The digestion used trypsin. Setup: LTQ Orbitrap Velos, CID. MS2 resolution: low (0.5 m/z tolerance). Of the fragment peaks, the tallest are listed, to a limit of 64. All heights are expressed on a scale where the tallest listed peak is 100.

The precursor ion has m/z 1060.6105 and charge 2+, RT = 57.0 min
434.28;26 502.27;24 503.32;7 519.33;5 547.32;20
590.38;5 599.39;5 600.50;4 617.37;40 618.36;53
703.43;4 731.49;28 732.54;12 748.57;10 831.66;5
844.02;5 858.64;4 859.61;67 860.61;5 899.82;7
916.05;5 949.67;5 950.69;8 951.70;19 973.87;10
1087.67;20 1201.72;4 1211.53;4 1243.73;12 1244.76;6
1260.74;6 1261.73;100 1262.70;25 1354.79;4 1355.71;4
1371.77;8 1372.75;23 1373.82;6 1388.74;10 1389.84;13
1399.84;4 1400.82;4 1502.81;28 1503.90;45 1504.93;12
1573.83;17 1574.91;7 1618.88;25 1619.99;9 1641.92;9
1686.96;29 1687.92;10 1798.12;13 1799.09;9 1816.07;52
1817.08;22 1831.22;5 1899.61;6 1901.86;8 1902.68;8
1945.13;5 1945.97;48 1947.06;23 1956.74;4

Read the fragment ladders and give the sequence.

The precursor ion at m/z 1060.6105 carries charge 2+, so its neutral mass is 2119.206 Da.

The y series goes from the C-terminus, and its starting value is water plus a proton (19.018):
y? 502.27: +483.25 = a gap of unknown composition
y? 617.37: +115.10 = D
y? 1261.73: +644.36 = a gap of unknown composition
y? 1389.84: +128.11 = Q
y? 1502.81: +112.97 = L/I
y? 1573.83: +71.02 = A
y? 1686.96: +113.13 = L/I
Remaining mass between the last y ion and MH+: 433.25 = E with the terminal +304.21

b ions in order from the N-terminus, measured from a proton (1.007):
b1 434.28: +433.27 = E with the terminal +304.21
b2 547.32: +113.04 = L/I
b3 618.36: +71.04 = A
b4 731.49: +113.13 = L/I
b5 859.61: +128.12 = Q
b7 1388.74: +529.13 = perhaps K(+304.21) + P (order unknown)
b8 1503.90: +115.16 = D
b9 1618.88: +114.98 = D
b11 1831.22: +212.34 = perhaps D + P, or L/I + V (order unknown)
b12 1945.97: +114.75 = D
What is left from the last b ion to MH+ less water: 156.23 = R

These steps get as far as [iTRAQ8plex]-ELALQ[gap 529.13]DD[gap 212.34]DR, leaving the gaps open. L is written for L/I.

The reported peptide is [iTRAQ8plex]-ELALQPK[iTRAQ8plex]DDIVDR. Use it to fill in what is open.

PK[iTRAQ8plex] accounts for the 529.13 gap (calc. 529.353).
IV accounts for the 212.34 gap (calc. 212.152).
Total: 2119.210 Da calculated, 2119.206 Da from the precursor.

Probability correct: 99%
Identified fragments: 434.28 -> b(1); 502.27 -> y(4); 503.32 -> y(4) M+1; 519.33 -> a(2); 547.32 -> b(2); 590.38 -> a(3); 599.39 -> y(5)-H2O; 617.37 -> y(5); 618.36 -> b(3); 703.43 -> a(4); 731.49 -> b(4); 732.54 -> b(4) M+1; 831.66 -> a(5); 844.02 -> y(12) 2+; 859.61 -> b(5); 860.61 -> b(5) M+1; 916.05 -> b(11) 2+; 1243.73 -> y(8)-H2O; 1261.73 -> y(8); 1262.70 -> y(8) M+1; 1372.75 -> y(9)-NH3; 1373.82 -> y(9)-NH3 M+1; 1388.74 -> b(7); 1389.84 -> y(9); 1502.81 -> y(10); 1503.90 -> b(8); 1504.93 -> b(8) M+1; 1573.83 -> y(11); 1574.91 -> y(11) M+1; 1618.88 -> b(9); 1619.99 -> b(9) M+1; 1686.96 -> y(12); 1687.92 -> y(12) M+1; 1831.22 -> b(11); 1945.97 -> b(12); 1947.06 -> b(12) M+1